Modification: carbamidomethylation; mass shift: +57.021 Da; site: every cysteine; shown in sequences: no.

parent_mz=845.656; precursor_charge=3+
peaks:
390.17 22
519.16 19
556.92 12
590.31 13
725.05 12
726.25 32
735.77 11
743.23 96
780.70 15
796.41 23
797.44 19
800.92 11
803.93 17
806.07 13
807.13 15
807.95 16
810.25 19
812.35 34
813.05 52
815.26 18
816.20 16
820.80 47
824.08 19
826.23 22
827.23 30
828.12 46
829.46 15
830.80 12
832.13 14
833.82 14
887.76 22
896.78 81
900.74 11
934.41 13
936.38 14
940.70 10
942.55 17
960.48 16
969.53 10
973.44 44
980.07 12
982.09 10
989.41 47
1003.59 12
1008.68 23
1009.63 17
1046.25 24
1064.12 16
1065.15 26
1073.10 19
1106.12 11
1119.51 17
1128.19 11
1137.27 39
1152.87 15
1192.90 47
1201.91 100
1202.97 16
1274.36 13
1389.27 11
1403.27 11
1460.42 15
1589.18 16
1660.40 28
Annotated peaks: 1201.91 -> b22²⁺ | 743.23 -> b6 | 813.05 -> precursor-H3PO4³⁺ | 1192.90 -> b22-H2O²⁺ | 973.44 -> b17²⁺ | 1137.27 -> b21²⁺ | 726.25 -> b6-NH3 | 827.23 -> b7-NH3 | 1065.15 -> y10 | 1046.25 -> b9 | 1008.68 -> b18²⁺ | 826.23 -> b7-H2O | 390.17 -> y4 | 519.16 -> y5 | 1152.87 -> b22-H3PO4²⁺ | 936.38 -> y9 | 590.31 -> y6 | 735.77 -> b13²⁺
Call: DNLTLWTSDS(ph)AGEECDAAEGAEN
Match probability: 0.70
Alternatives: DNLTLWTS(ph)DSAGEECDAAEGAEN - 0.15; anything else - 0.15
Protein match: 14-3-3 protein theta (Ywhaq, P68254)
Residues: 223-245
Protein's organism: Mus musculus

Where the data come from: The sample was prepared from Mus musculus. Sample conditions: material: secondary neurospheres (neural stem cells). Digestion of the proteins employed trypsin. Data were collected on LTQ Orbitrap. Fragments were measured at unit resolution, so match them within 0.5 m/z.